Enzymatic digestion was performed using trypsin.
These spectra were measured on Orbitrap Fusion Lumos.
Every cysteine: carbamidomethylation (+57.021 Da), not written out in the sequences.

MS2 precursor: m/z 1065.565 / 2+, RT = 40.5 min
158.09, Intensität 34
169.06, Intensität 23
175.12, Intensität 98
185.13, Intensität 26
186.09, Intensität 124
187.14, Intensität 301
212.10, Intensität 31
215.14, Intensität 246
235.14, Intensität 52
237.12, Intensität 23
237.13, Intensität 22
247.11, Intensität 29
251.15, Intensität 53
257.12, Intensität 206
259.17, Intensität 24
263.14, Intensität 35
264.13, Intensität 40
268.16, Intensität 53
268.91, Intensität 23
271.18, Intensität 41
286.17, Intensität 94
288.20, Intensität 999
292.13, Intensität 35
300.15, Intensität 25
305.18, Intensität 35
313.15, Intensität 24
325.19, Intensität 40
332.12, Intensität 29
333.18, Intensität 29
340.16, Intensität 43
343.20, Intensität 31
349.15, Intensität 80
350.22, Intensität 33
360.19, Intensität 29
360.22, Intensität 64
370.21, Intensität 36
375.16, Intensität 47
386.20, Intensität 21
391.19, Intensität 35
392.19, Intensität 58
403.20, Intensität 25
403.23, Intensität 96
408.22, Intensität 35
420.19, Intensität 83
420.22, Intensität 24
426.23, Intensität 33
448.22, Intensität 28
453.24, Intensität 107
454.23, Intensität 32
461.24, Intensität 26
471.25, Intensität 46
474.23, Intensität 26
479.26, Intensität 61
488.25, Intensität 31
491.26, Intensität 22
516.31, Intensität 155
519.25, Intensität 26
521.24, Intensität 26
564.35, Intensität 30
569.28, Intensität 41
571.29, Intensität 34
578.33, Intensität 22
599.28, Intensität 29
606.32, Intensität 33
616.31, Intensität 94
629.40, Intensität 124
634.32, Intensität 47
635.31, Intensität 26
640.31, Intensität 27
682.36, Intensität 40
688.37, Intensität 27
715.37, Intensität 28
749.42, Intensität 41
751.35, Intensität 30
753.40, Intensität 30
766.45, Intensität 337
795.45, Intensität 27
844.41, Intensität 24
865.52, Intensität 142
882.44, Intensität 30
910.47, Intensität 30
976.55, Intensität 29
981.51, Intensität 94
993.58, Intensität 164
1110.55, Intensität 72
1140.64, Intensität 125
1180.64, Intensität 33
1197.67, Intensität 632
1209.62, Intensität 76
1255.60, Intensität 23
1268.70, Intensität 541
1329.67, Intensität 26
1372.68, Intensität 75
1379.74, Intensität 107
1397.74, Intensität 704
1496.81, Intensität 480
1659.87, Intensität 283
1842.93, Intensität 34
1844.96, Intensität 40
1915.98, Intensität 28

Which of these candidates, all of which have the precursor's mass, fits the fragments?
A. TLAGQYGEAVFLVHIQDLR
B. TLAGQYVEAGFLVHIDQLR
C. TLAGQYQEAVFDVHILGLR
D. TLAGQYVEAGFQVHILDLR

Candidate D: TLAGQYVEAGFQVHILDLR.

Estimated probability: 99%
Marked peaks: y2 288.20, y12 1397.74, y10 1197.67, y11 1268.70, y13 1496.81, y6 766.45, a2 187.14, y14 1659.87, b2 215.14, internal-AGQ 257.12, y8 993.58, y4 516.31, y7 865.52, y9 1140.64, y5 629.40, internal-GQ 186.09, b5-H2O 453.24, y12-H2O 1379.74, y1 175.12, y3 403.23, b3 286.17, b6-H2O 616.31, internal-AGQY 420.19, internal-GQY 349.15, internal-HILD 479.26, b3-H2O 268.16, internal-HI 251.15, internal-YV-CO 235.14, b6 634.32, b5 471.25, y6-NH3 749.42, y2-NH3 271.18, b4-H2O 325.19, y16 1844.96, internal-QY-CO 264.13, internal-LAGQ 370.21, internal-QYV 391.19, internal-YV 263.14, internal-QY 292.13, b17 1842.93, y1-NH3 158.09, internal-VHI 350.22, y10-NH3 1180.64, a6 606.32, b5-NH3 454.23, b4 343.20, y8-NH3 976.55, internal-GQYV 448.22, b7-H2O 715.37, y17 1915.98, internal-LA 185.13, internal-VEA 300.15, b8-H2O 844.41, internal-VH 237.13, y3-NH3 386.20